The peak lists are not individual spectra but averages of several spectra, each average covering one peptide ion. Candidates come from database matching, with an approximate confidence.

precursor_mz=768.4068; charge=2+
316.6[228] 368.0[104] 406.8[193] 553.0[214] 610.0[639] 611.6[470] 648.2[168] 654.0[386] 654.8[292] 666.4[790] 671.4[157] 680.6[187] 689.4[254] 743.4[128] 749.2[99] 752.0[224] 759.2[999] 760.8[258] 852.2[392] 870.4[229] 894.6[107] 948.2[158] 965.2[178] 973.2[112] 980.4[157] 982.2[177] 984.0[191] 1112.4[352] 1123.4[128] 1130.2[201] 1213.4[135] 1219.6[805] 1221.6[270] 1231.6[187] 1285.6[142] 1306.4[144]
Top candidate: ASASPAAQSVLFTASK 0.99
Modifications: none; Calculated mass: 1534.7991 Da; Bonds covered: 7 of 15; Residues the ladder does not order: A1-S2, P5-A7, S9-V10, L11-T13, A14-K16
Assignments: 553.0 y11-H2O++ or y5; 648.2 y6-H2O; 654.0 y13++; 666.4 y6; 689.4 y14++; 759.2 precursor-H2O++; 852.2 y8; 870.4 b10; 980.4 y9; 1112.4 b12-H2O; 1219.6 y12; 1231.6 b13; 1285.6 b14-NH3

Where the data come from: The analysed material came from Danio rerio. The method of fragmentation was CID. Fragment masses are of low resolution, good to about 0.5 m/z.